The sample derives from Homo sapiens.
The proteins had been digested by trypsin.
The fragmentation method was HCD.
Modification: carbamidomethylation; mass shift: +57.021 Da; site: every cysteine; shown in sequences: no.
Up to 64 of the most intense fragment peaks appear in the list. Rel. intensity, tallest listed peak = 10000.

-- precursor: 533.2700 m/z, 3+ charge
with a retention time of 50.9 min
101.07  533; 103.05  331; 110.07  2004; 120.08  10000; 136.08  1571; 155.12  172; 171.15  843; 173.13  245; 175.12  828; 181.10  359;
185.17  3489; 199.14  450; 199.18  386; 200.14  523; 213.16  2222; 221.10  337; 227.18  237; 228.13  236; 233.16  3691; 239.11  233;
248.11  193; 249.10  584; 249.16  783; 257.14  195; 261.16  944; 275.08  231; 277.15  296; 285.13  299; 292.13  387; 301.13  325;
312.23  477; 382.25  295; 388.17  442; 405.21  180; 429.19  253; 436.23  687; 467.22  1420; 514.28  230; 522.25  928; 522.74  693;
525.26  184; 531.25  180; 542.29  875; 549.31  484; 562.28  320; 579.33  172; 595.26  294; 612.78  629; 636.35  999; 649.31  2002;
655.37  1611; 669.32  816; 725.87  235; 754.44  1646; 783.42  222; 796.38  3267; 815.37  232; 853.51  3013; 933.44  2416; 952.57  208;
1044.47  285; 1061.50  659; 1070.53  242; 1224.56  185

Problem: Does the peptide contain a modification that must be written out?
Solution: No reportable modification.

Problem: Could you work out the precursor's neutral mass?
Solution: Neutral mass = 3 × (m/z − 1.00728) = 1596.788 Da.

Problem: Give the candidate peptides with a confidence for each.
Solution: FLLYQHFSCNIR
Probability: 99%
Next best: -

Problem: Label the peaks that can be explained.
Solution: 175.12 = y(1) +R; 562.28 = y(4) +CNI; 649.31 = y(5) +S; 796.38 = y(6) +F; 933.44 = y(7) +H; 467.22 = y(7)++; 1061.50 = y(8) +Q; 531.25 = y(8)++; 1224.56 = y(9) +Y; 612.78 = y(9)++; 669.32 = y(10)++ +L; 725.87 = y(11)++ +L; 261.16 = b(2) +FL; 1044.47 = y(8)-NH3; 522.25 = y(8)-H2O++; 522.74 = y(8)-NH3++; 233.16 = a(2); 199.18 = int(LL-CO); 200.14 = int(NI-CO); 227.18 = int(LL); 228.13 = int(NI); 249.16 = int(LY-CO); 257.14 = int(HF-CO); 275.08 = int(CN); 277.15 = int(LY); 285.13 = int(HF); 292.13 = int(YQ); 388.17 = int(CNI); 405.21 = int(LYQ); 429.19 = int(YQH); 101.07 = imm Q; 110.07 = imm H; 120.08 = imm F; 136.08 = imm Y

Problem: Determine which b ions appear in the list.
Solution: b2.

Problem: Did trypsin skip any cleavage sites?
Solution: It has none.

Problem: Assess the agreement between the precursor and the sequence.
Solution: Theoretical m/z 533.2696; mass error +0.7 ppm.